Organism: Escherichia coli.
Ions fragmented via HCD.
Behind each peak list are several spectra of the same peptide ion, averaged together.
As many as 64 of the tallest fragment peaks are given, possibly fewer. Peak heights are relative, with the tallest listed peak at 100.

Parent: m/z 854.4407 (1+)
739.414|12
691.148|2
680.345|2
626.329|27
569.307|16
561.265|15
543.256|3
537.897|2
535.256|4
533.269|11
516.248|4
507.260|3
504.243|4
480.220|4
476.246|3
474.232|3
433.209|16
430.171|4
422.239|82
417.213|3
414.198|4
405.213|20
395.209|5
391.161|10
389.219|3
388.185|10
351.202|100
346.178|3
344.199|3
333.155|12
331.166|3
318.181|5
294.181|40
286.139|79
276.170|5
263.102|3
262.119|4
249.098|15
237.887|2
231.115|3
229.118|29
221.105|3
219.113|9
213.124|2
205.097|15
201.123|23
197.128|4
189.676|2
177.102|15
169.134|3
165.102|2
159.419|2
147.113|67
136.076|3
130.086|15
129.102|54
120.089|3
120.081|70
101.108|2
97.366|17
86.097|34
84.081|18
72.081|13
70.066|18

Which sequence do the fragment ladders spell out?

The uncharged mass of the precursor at m/z 854.4407 (1+) is 853.433 Da.

For the y series, read from the C-terminus and start from water plus a proton (19.018):
y1 147.113: +128.095 = K
y2 294.181: +147.068 = F
y3 351.202: +57.021 = G
y4 422.239: +71.037 = A
y5 569.307: +147.068 = F
y6 626.329: +57.022 = G
y7 739.414: +113.085 = L/I
Last y ion to MH+: 115.03 = D

b ladder, read from the N-terminal end, beginning with a proton (1.007):
b2 229.118: +228.111 = maybe D + L/I, or E + V, or M + P; order not shown
b3 286.139: +57.021 = G
b4 433.209: +147.070 = F
b5 504.243: +71.034 = A
b6 561.265: +57.022 = G
From the last b ion to the whole peptide (MH+, less water): 275.17 = maybe F + K; order not shown

So the match is DLGFAGFK, and its mass works out to 853.433 Da. The ladders do not distinguish L from I.

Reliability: 0.99
Fragment ions: 84.081 [Imm-K-NH3]; 86.097 [Imm-L/I]; 101.108 [Imm-K]; 120.081 [Imm-F]; 129.102 [y1-H2O]; 147.113 [y1]; 177.102 [internal-GF-CO]; 201.123 [a2]; 205.097 [internal-GF]; 219.113 [internal-FA]; 229.118 [b2]; 276.170 [y2-H2O]; 286.139 [b3]; 294.181 [y2]; 318.181 [internal-LGF]; 333.155 [internal-GFAG]; 351.202 [y3]; 389.219 [internal-LGFA]; 405.213 [y4-NH3]; 422.239 [y4]; 433.209 [b4]; 476.246 [a5]; 504.243 [b5]; 533.269 [a6]; 543.256 [b6-H2O]; 561.265 [b6]; 569.307 [y5]; 626.329 [y6]; 739.414 [y7]